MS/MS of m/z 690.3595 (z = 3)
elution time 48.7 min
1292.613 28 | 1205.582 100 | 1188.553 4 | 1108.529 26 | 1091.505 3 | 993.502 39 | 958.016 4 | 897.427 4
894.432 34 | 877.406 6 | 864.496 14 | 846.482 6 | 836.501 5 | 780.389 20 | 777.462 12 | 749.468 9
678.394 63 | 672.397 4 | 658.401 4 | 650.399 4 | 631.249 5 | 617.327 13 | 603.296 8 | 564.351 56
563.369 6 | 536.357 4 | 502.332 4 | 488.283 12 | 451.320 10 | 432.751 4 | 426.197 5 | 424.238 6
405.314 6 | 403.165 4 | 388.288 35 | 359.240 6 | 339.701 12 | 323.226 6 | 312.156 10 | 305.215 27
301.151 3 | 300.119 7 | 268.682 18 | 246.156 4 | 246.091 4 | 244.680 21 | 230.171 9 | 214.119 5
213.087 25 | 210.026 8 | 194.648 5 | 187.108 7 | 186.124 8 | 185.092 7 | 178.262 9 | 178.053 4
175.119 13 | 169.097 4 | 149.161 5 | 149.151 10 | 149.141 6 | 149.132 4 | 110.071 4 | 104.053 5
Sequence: K[+304.2071]MNVSPDVNYEELAR
Match confidence: 0.98
Competing matches: -
Mods: a TMTpro tag on K1
Elemental formula: C83[13C]7H146N22[15N]2O29S
Monoisotopic mass: 2068.0584 Da
Explained intensity: 77%
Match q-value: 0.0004
Order taken from the database: K1-M2
Ion assignments: imm(M) at 104.053 | VS-H2O internal at 169.097 | y(1) at 175.119 | SP internal at 185.092 | NV-CO internal at 186.124 | VS internal at 187.108 | PD internal at 213.087 | NV internal at 214.119 | MN internal at 246.091 | y(2) at 246.156 | SPD internal at 300.119 | NVS internal at 301.151 | cleaved tag at 305.215 | PDV internal at 312.156 | b(3)^2+ at 339.701 | y(3) at 359.240 | a(1) at 405.314 | b(5)-NH3^2+ at 424.238 | PDVN internal at 426.197 | b(5)^2+ at 432.751 | y(4) at 488.283 | a(2) at 536.357 | b(2) at 564.351 | y(10)^2+ at 603.296 | y(5) at 617.327 | a(3) at 650.399 | b(3) at 678.394 | a(4) at 749.468 | b(4) at 777.462 | y(6) at 780.389 | a(5) at 836.501 | b(5)-H2O at 846.482 | b(5) at 864.496 | y(7)-NH3 at 877.406 | y(7) at 894.432 | y(8) at 993.502 | y(9)-NH3 at 1091.505 | y(9) at 1108.529 | y(10)-NH3 at 1188.553 | y(10) at 1205.582 | y(11) at 1292.613

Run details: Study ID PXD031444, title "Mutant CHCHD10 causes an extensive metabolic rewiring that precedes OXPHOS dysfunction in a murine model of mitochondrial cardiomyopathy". Taxon: Mus musculus. Sample conditions: material: heart. Proteolysis was carried out with trypsin. Data were collected with HCD fragmentation on Orbitrap Fusion Lumos.